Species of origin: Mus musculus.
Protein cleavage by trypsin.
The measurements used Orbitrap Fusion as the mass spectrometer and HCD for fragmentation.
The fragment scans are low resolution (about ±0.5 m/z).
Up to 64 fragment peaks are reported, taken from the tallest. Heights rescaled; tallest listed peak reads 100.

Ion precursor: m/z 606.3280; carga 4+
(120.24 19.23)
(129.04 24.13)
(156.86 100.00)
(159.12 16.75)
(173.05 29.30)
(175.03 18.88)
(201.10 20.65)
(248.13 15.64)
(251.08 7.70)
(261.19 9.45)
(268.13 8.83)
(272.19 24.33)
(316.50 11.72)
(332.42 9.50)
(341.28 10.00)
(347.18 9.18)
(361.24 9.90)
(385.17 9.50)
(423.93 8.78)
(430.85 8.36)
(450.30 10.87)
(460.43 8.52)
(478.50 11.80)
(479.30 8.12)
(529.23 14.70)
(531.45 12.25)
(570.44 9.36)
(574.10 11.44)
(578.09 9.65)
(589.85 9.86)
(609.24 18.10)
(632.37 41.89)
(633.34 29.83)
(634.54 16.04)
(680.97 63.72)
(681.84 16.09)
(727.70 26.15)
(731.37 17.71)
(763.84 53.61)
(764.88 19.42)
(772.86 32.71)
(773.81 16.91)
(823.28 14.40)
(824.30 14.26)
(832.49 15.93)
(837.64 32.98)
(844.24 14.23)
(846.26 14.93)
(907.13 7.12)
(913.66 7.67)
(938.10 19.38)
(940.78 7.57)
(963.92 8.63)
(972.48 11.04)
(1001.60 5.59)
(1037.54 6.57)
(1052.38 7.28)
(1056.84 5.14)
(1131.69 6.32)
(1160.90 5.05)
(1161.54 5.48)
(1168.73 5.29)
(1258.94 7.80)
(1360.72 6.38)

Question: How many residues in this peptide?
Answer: Length: 23 residues.

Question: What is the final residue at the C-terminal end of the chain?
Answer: Residue: lysine (K).

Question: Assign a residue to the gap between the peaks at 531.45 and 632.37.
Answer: Observed 100.92, residue mass 101.05, matched to threonine (T).

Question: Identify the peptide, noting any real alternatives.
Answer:
* GLVAHMPLFAHADPSFVTAVLTK: 98%

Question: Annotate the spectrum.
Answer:
248.13	y2
361.24	y3
460.43	y4
531.45	y5
632.37	y6
731.37	y7
341.28	b4
609.24	b6
1037.54	b10
1360.72	b13
680.97	b13^2
772.86	b15^2
846.26	b16^2
129.04	y1-H2O
763.84	b15-H2O^2
837.64	b16-H2O^2
450.30	a5
120.24	Imm-F

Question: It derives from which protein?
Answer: Potassium/sodium hyperpolarization-activated cyclic nucleotide-gated channel 3 (Hcn3, O88705), residues 420 to 442.

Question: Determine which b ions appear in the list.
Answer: b4, b6, b10, b13, b15 and b16.